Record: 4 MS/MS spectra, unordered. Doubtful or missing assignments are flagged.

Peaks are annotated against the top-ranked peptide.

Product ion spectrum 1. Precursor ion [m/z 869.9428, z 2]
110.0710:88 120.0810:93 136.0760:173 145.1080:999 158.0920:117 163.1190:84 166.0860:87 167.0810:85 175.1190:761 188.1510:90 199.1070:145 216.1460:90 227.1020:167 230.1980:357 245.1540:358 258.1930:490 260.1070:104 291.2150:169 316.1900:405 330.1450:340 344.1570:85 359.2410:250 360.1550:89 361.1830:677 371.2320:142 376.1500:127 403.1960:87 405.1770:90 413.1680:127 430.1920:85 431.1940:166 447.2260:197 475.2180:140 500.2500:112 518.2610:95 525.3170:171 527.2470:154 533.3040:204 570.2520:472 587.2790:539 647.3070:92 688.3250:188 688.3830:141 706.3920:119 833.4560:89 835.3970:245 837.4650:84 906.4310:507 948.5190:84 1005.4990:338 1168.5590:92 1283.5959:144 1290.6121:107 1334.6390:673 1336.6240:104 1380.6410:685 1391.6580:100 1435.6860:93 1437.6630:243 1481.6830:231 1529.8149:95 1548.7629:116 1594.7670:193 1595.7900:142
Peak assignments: 175.1190 -> y1 +R; 361.1830 -> y3 +GE; 587.2790 -> y5 +PE; 688.3250 -> y6 +T; 835.3970 -> y7 +F; 906.4310 -> y8 +A; 1005.4990 -> y9 +V; 1168.5590 -> y10 +Y; 1283.5959 -> y11 +S[Formyl]; 1380.6410 -> y12 +P; 1481.6830 -> y13 +T; 258.1930 -> b1 +[iTRAQ4plex]-I; 359.2410 -> b2 +T; 833.4560 -> b6; 158.0920 -> y1-NH3; 344.1570 -> y3-NH3; 570.2520 -> y5-NH3; 230.1980 -> a1; 199.1070 -> int(TP); 227.1020 -> int(PE); 376.1500 -> int(PS[Formyl]Y); 413.1680 -> int(PEGE); 475.2180 -> int(PS[Formyl]YV); 120.0810 -> immonium F; 136.0760 -> immonium Y; 145.1080 -> whole tag
Interpretation: [iTRAQ4plex]-ITPS[Formyl]YVAFTPEGER, medium, 80%

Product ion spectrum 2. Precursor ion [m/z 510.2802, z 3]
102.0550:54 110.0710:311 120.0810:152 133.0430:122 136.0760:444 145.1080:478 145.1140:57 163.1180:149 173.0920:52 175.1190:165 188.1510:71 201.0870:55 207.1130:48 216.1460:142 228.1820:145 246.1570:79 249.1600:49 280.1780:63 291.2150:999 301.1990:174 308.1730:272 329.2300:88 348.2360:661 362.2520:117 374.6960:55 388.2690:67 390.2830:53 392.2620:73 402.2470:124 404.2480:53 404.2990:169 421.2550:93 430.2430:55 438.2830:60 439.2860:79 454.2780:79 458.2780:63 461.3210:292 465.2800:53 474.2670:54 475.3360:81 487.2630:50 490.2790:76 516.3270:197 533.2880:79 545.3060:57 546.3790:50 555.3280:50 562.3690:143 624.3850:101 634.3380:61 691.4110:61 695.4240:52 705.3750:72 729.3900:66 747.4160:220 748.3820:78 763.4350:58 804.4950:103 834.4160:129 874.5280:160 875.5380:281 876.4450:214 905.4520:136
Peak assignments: 291.2150 -> y1 +K[iTRAQ4plex]; 348.2360 -> y2 +G; 461.3210 -> y3 +L; 624.3850 -> y4 +Y; 695.4240 -> y5 +A; 404.2480 -> b2 +MK[iTRAQ4plex]; 533.2880 -> b3 +E; 634.3380 -> b4 +T; 705.3750 -> b5 +A; 834.4160 -> b6 +E; 905.4520 -> b7 +A; 102.0550 -> immonium E; 136.0760 -> immonium Y; 145.1080 -> whole tag
Interpretation: MK[iTRAQ4plex]ETAEAYLGK[iTRAQ4plex], high, 99%
Elemental formula: C62[13C]6H113N15[15N]2O20S
Cleavages seen: 9 of 10
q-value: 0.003

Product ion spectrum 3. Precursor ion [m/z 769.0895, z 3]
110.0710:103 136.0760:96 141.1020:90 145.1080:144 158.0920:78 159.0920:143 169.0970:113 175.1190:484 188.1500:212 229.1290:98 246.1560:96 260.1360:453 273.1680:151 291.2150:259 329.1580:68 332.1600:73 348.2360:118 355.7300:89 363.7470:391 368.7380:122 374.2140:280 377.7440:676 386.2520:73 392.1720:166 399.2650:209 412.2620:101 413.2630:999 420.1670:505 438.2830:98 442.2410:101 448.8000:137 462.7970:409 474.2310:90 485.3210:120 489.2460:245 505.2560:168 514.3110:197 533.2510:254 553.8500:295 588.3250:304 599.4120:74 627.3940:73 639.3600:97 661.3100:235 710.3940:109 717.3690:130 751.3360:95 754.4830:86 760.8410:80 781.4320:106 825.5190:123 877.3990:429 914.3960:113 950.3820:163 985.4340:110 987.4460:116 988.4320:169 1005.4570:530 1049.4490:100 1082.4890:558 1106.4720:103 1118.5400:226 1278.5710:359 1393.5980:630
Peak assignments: 175.1190 -> y1 +R; 374.2140 -> y3 +AQ; 489.2460 -> y4 +D; 751.3360 -> y6 +FN[Deamidated]; 914.3960 -> y7 +Y; 985.4340 -> y8 +A; 1082.4890 -> y9 +P; 754.4830 -> b4; 377.7440 -> b4++; 825.5190 -> b5 +A; 413.2630 -> b5++; 462.7970 -> b6++ +V; 158.0920 -> y1-NH3; 599.4120 -> b3-H2O; 368.7380 -> b4-H2O++; 553.8500 -> b8-H2O++; 332.1600 -> int(PAY); 110.0710 -> immonium H; 136.0760 -> immonium Y; 145.1080 -> whole tag
Interpretation: [iTRAQ4plex]-K[iTRAQ4plex]VTHAVVTVPAYFN[Deamidated]DAQR, fairly high, 95%
Elemental formula: C99[13C]6H165N27[15N]2O29
Cleavages seen: 10 of 17
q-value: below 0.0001

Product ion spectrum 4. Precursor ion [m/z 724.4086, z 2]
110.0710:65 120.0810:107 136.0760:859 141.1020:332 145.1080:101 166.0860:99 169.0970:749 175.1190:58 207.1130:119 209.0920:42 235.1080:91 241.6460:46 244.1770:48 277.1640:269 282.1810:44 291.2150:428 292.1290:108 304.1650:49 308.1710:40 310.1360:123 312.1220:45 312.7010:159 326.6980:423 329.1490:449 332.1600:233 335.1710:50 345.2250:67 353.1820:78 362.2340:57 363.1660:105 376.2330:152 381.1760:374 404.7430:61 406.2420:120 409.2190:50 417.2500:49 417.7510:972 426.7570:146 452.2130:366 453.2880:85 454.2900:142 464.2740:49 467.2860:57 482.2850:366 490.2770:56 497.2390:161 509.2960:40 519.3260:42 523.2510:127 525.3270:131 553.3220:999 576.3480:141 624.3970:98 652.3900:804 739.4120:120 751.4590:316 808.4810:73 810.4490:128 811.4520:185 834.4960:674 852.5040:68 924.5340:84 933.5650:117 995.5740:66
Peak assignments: 166.0860 -> y1 +F; 329.1490 -> y2 +Y; 497.2390 -> y4 +PA; 244.1770 -> b1 +[iTRAQ4plex]-V; 345.2250 -> b2 +T; 482.2850 -> b3 +H; 553.3220 -> b4 +A; 652.3900 -> b5 +V; 751.4590 -> b6 +V; 376.2330 -> b6++; 852.5040 -> b7 +T; 426.7570 -> b7++; 464.2740 -> b3-H2O; 834.4960 -> b7-H2O; 417.7510 -> b7-H2O++; 933.5650 -> b8-H2O; 467.2860 -> b8-H2O++; 454.2900 -> a3; 525.3270 -> a4; 624.3970 -> a5; 141.1020 -> int(PA-CO); 169.0970 -> int(PA); 207.1130 -> int(AY-CO); 235.1080 -> int(AY); 308.1710 -> int(HAV); 332.1600 -> int(PAY); 409.2190 -> int(THAV); 110.0710 -> immonium H; 120.0810 -> immonium F; 136.0760 -> immonium Y; 145.1080 -> whole tag
Interpretation: [iTRAQ4plex]-VTHAVVTVPAYF, high, 99%
Elemental formula: C67[13C]3H106N15[15N]O17
Cleavages seen: 10 of 11
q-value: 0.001

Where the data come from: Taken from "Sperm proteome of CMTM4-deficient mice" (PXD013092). Species sampled: Mus musculus. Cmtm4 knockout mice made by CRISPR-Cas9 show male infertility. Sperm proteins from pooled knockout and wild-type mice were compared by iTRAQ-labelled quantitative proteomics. The sample: material: sperm; itraq mix: Cmtm4 knockout and wild type. Proteolysis was carried out with trypsin. Instrument of acquisition: Q Exactive.